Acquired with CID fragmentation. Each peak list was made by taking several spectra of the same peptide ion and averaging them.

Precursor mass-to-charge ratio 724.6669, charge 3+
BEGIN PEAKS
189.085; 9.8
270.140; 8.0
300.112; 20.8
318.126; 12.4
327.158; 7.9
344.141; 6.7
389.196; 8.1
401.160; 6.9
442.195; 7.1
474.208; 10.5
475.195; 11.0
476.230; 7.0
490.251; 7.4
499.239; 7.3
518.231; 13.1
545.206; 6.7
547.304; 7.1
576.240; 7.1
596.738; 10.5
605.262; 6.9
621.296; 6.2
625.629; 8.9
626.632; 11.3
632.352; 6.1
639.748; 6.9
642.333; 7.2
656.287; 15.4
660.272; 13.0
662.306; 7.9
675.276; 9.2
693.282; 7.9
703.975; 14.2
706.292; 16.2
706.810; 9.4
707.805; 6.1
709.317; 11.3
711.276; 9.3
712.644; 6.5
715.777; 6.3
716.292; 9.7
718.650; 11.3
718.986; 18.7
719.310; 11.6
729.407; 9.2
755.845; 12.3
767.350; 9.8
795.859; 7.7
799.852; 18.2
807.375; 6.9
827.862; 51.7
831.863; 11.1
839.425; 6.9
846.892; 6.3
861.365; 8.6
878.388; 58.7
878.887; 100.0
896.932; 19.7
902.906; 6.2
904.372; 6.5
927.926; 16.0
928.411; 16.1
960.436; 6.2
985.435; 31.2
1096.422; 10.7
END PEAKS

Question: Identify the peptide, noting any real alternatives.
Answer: TTDVTGSVTTIM(+15.99)N(+0.98)DKDEEAK 0.99

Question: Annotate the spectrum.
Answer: y16^2+ isotope at 878.887; y16^2+ at 878.388; y15^2+ at 827.862; y18^2+ at 985.435; b3-18 at 300.112; p-17^3+ at 718.986; y12^2+ at 706.292; y17^2+ at 927.926; b5 at 518.231; b3 at 318.126; y13^2+ at 755.845; p-17^3+ isotope at 719.310; p-18^3+ at 718.650; y8^2+ at 475.195; y9 at 1096.422; y10-17^2+ at 596.738; int. SVTT at 389.196; b7 at 662.306; y15-64^2+ at 795.859; a5 at 490.251; y4 at 476.230; y10^2+ at 605.262; b17-18^2+ at 904.372

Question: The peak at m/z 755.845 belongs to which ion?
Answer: The peak at m/z 755.845 comes from y13^2+, that is, the last 13 residues (VTTIMNDKDEEAK), charge 2+.

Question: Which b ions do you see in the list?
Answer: b3, b5 and b7.

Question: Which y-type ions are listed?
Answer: y4, y8, y9, y10, y12, y13, y15, y16, y17 and y18.